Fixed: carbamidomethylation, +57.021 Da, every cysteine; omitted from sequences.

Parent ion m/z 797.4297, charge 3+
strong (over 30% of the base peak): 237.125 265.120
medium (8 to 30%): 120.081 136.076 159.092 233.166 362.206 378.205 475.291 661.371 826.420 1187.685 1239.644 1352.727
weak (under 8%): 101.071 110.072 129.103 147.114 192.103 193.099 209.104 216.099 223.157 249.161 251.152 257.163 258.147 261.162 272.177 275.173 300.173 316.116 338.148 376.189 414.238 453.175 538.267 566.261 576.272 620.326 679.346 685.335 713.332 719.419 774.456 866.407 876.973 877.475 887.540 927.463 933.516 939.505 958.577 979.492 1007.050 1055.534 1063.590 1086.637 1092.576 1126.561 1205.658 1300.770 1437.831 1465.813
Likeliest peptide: TYIFIDEAHITQALIWLSQK (99%)
Chemical formula: C113H172N26O31
Precursor mass error: -0.4 ppm
Intensity explained: 79%
Backbone bonds with an ion: 16 of 19
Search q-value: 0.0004
Source protein: Alpha-2-macroglobulin (LOC113922167, A0A6J2D0A8)
Protein's organism: Zalophus californianus
Measured neutral mass: 2389.267 Da
Residues the ladder does not order: T1-Y2, D6-A8
Annotation:
101.071  immonium Q
110.072  immonium H
120.081  immonium F
129.103  y1-H2O
136.076  immonium Y
147.114  y1
159.092  immonium W
209.104  internal AH
216.099  internal SQ
223.157  internal HI-CO
233.166  internal IF-CO
237.125  a2
251.152  internal HI
257.163  y2-H2O
258.147  y2-NH3
261.162  internal IF
265.120  b2
272.177  internal IW-CO
275.173  y2
300.173  internal IW
316.116  internal DEA
338.148  internal EAH
362.206  y3
376.189  internal FID
378.205  b3
414.238  internal ITQA
453.175  internal DEAH
475.291  y4
661.371  y5
719.419  y12++
774.456  y6
876.973  y15++
877.475  y15++ isotope
887.540  y7
933.516  y16++
958.577  y8
1007.050  y17++
1063.590  y18++
1086.637  y9
1187.685  y10
1300.770  y11
1437.831  y12

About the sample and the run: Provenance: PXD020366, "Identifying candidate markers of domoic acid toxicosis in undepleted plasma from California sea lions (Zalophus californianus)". The sample under study is from Zalophus californianus. Enzyme: trypsin. Mass spectrometer: Orbitrap Fusion Lumos.